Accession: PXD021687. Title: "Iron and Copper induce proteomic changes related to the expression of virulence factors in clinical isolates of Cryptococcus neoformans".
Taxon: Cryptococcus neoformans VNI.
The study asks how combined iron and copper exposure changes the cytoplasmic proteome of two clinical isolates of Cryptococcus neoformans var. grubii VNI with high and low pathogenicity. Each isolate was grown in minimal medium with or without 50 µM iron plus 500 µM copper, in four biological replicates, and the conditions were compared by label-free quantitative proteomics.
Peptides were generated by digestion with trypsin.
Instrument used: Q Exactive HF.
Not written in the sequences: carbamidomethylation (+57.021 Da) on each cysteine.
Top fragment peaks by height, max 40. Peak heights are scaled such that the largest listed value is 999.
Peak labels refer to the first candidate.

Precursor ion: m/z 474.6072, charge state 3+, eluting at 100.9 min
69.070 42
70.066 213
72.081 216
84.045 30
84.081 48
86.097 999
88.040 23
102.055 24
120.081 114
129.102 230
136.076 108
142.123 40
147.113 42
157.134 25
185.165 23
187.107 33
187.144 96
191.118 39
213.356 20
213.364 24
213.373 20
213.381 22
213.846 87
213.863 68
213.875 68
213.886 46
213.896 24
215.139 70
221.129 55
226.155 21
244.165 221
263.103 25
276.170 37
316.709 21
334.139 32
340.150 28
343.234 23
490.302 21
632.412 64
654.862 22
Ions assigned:
86.097 → imm L/I
129.102 → y1-H2O+
244.165 → y2+
72.081 → imm V
70.066 → imm P
120.081 → imm F
187.144 → a2+
215.139 → b2+
84.081 → imm K-NH3
147.113 → y1+
276.170 → internal FK
263.103 → internal FD
88.040 → imm D
343.234 → y3+
654.862 → y11++
226.155 → y2-H2O+
490.302 → b4+
Peptide call: ITFKLFDDVVPK (near certain)
Monoisotopic mass: 1420.7966 Da | Matched intensity: 72% | Bonds covered: 6 of 11 | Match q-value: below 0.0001